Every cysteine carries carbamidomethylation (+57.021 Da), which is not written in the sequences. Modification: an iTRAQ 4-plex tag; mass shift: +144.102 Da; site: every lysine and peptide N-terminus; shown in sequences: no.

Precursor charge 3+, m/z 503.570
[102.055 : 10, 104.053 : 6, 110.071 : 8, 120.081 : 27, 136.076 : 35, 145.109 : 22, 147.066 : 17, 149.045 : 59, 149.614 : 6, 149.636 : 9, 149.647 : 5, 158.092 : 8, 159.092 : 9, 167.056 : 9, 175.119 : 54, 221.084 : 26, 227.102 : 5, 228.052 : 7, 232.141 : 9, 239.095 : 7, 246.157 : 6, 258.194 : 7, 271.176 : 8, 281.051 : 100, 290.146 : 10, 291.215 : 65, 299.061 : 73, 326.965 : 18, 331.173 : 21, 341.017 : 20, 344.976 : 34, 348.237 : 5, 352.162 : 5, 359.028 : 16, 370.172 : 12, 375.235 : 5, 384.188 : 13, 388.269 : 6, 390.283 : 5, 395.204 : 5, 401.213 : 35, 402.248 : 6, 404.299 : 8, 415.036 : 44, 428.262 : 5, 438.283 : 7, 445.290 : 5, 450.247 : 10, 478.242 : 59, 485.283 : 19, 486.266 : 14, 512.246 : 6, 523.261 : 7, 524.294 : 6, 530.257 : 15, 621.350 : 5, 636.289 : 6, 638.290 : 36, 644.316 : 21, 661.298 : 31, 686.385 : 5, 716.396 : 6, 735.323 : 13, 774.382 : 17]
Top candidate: ADFPCLMEPER, almost certain, 99%
Modified residues: only the fixed ones
Molecular formula: C62[13C]3H101N16[15N]O20S2
Share of listed intensity explained: 30%
Bonds covered: 7 of 10
Source protein: Protein SPMIP9 (Spmip9, Q9DAG4)
Residues: 130-140
Protein's organism: Mus musculus
Precursor neutral mass: 1507.688 Da
Labelled peaks: 175.119 = y1+ +R | 401.213 = y3+ +PE | 530.257 = y4+ +E | 661.298 = y5+ +M | 774.382 = y6+ +L | 331.173 = b2+ +AD | 478.242 = b3+ +F | 735.323 = b5+ +PC | 158.092 = y1-NH3+ | 384.188 = y3-NH3+ | 512.246 = y4-H2O+ | 450.247 = a3+ | 102.055 = imm(E) | 104.053 = imm(M) | 120.081 = imm(F) | 145.109 = cleaved tag

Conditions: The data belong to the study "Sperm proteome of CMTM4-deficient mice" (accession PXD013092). The sample was taken from Mus musculus. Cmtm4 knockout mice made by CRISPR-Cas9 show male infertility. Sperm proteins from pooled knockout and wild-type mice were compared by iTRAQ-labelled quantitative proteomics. Conditions of this sample: material: sperm; itraq mix: Cmtm4 knockout and wild type. The proteins had been digested by trypsin. For these measurements the instrument was Q Exactive.